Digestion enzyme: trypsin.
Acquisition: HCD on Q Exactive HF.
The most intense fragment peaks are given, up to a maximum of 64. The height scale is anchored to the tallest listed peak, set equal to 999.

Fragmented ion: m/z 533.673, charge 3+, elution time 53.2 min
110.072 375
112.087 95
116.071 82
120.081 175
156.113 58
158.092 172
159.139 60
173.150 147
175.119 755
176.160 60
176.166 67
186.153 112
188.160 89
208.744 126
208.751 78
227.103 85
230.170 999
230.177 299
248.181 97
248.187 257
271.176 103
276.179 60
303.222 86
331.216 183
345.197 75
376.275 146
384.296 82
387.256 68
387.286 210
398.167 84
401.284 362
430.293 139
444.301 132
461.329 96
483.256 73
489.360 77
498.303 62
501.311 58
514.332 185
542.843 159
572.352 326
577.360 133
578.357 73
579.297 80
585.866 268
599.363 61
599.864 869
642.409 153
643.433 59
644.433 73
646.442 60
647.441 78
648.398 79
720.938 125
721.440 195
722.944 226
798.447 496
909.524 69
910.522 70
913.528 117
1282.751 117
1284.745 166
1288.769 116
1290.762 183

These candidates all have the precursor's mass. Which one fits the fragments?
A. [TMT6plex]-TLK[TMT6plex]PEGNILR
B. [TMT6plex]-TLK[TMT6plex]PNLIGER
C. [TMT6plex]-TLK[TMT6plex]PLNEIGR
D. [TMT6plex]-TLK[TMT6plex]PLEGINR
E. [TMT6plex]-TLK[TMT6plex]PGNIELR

Option A: [TMT6plex]-TLK[TMT6plex]PEGNILR. Matching the b and y ions to the spectrum gives 10 for A, 6 for B, 6 for C, 6 for D and 6 for E.

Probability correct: 0.99
What each peak is:
ion	m/z
y_1	175.119
y_3	401.284
y_5	572.352
y_7	798.447
y_8^2+	578.357
b_1	331.216
b_2	444.301
b_5^2+	514.332
b_6^2+	542.843
b_7^2+	599.864
y_1-17	158.092
y_2-17	271.176
y_4-17	498.303
a_1	303.222
int PEGN	398.167
immonium R-17	112.087
whole tag	230.170